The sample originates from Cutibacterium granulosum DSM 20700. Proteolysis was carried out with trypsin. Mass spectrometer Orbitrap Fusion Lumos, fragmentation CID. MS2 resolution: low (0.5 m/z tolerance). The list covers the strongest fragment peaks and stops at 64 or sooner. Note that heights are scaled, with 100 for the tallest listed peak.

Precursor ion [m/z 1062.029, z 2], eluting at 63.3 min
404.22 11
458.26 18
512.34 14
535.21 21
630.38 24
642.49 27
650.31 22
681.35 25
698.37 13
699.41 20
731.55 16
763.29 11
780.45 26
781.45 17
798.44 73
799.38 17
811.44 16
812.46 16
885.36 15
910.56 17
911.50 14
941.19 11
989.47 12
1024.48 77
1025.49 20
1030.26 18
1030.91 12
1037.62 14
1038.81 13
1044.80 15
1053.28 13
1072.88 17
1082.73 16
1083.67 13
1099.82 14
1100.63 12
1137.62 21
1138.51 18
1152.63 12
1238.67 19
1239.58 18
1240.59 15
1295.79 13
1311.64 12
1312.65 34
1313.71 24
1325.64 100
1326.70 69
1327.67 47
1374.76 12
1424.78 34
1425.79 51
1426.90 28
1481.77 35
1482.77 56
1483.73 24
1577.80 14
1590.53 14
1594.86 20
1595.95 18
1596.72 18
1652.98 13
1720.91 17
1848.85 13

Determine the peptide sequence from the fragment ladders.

For the precursor at m/z 1062.029 in charge state 2+, the neutral mass is 2122.043 Da.

y-ion series, C-terminus onward, starting at 19.018 (water plus a proton):
y ion 404.22: +385.20 = a gap that this step does not resolve
y ion 535.21: +130.99 = M
y ion 650.31: +115.10 = D
y ion 763.29: +112.98 = L/I
y ion 910.56: +147.27 = a gap consistent with F, or M(+15.99)
y ion 1024.48: +113.92 = N
y ion 1137.62: +113.14 = L/I
y ion 1238.67: +101.05 = T
y ion 1325.64: +86.97 = S
y ion 1424.78: +99.14 = V
y ion 1481.77: +56.99 = G
y ion 1594.86: +113.09 = L/I
Last y ion to whole peptide (MH+): 528.19 = a gap that this step does not resolve

The b series goes from the N-terminus, and its starting value is a proton (1.007):
b ion 642.49: +641.48 = a gap that this step does not resolve
b ion 699.41: +56.92 = G
b ion 798.44: +99.03 = V
b ion 1848.85: +1050.41 = a gap that this step does not resolve
Step from the final b ion to the whole peptide (MH+ - H2O): 256.19 = a gap consistent with K/Q + K/Q

Joining the ladders at b 1848.85 and y 404.22: 129.01 = E

The steps fix {528.19}LGVSTLN{147.27}LDME{256.19}, where a mass stands for residues that they leave open. L is written for L/I.

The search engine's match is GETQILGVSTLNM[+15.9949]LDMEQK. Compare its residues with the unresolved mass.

Gap 528.19 -> GETQI (528.254)
Gap 147.27 -> M[+15.9949] (147.035)
Gap 256.19 -> QK (256.154)
Whole peptide: calculated 2122.029 Da, measured 2122.043.

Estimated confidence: almost certain
Annotation: y11 at 1325.64, y8 at 1024.48, b8 at 798.44, y11+i at 1326.70, y13 at 1481.77, y12 at 1424.78, b6 at 642.49, b8-H2O at 780.45, b7-H2O at 681.35, y5 at 650.31, y9 at 1137.62, y4 at 535.21, y8+i at 1025.49, b7 at 699.41, y14 at 1594.86, y10 at 1238.67, y14+i at 1595.95, y9+i at 1138.51, y10+i at 1239.58, b8+i at 799.38, y7 at 910.56, b11-NH3 at 1082.73, b5-NH3 at 512.34, y14-NH3 at 1577.80, b11-NH3+i at 1083.67, precursor-H2O^2 at 1053.28, b17 at 1848.85, y6 at 763.29, y3 at 404.22